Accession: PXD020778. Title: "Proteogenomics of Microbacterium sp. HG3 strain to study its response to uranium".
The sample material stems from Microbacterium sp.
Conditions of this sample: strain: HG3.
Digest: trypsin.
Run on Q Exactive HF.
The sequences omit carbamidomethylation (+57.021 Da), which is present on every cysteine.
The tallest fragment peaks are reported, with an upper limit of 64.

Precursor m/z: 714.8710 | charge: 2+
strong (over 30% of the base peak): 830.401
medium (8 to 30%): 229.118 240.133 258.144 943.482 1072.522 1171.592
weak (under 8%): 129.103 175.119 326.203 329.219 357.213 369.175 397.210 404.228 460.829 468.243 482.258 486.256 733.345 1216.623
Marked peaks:
y1	175.12
y3	404.23
y6	733.35
y7	830.40
y8	943.48
y9	1072.52
y10	1171.59
b3	258.14
b4	357.21
b5	486.26
b3-H2O	240.13
b5-H2O	468.24
a4	329.22
internal VE	229.12
Proposed sequence: ASVVELPAEETQR
Confidence: 0.99
Competing matches: none
Modified residues: none
Calculated monoisotopic mass: 1427.7256 Da
Mass error: +1.3 ppm
Bond coverage: 7 of 12
Precursor neutral mass: 1427.727 Da
Order taken from the database: A1-V3, A8-E10, T11-Q12